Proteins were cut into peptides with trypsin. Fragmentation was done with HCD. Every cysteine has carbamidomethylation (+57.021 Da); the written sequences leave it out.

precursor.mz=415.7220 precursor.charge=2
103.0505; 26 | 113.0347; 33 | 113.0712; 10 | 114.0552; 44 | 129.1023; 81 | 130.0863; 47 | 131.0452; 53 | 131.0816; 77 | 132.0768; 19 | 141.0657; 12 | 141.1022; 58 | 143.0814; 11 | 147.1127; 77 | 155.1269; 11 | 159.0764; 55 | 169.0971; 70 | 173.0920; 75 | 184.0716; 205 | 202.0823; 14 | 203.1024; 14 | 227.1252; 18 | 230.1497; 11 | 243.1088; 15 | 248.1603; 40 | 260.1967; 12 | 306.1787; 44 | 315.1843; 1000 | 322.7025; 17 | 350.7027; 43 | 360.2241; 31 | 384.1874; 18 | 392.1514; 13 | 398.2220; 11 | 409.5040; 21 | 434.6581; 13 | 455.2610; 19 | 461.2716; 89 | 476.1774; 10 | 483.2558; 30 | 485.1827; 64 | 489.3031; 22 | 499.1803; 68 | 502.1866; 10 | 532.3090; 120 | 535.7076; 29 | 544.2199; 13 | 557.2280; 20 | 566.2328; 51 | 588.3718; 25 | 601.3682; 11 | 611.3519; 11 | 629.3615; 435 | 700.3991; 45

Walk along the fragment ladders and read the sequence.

Taking the precursor at m/z 415.7220 with its charge of 2+, we get a neutral mass of 829.429 Da.

y ladder from the C-terminus, baseline water + proton = 19.018:
y1 147.1127: +128.0949 = K
y 360.2241: +213.1114 = possibly G + R, or N + V
y 461.2716: +101.0475 = T
y 532.3090: +71.0374 = A
y 629.3615: +97.0525 = P
y 700.3991: +71.0376 = A
The last y ion falls 130.04 short of MH+, which corresponds to S with the terminal +43.01

Stepping through the b ions from the N-terminus, beginning from a proton (1.007):
b1 131.0452: +130.0379 = S with the terminal +43.01
b2 202.0823: +71.0371 = A

Result: [+43.0058]-SAPAT<213.1114>K, incomplete where a mass is shown.

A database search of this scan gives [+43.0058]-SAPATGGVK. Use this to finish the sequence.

GGV accounts for the 213.1114 gap (calc. 213.111).
The peptide's calculated mass is 829.429 Da.

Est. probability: 99%
Matched peaks: 103.0505 [a(1)] | 129.1023 [y(1)-H2O] | 130.0863 [y(1)-NH3] | 131.0452 [b(1)] | 131.0816 [int(TG-CO)] | 141.0657 [int(TG-H2O)] | 141.1022 [int(AP-CO)] | 147.1127 [y(1)] | 159.0764 [int(TG)] | 169.0971 [int(AP)] | 173.0920 [int(AT)] | 184.0716 [b(2)-H2O] | 202.0823 [b(2)] | 306.1787 [y(7)-H2O^2] | 315.1843 [y(7)^2] | 350.7027 [y(8)^2] | 360.2241 [y(4)] | 384.1874 [int(PATGG)] | 461.2716 [y(5)] | 483.2558 [int(PATGGV)] | 532.3090 [y(6)] | 611.3519 [y(7)-H2O] | 629.3615 [y(7)] | 700.3991 [y(8)]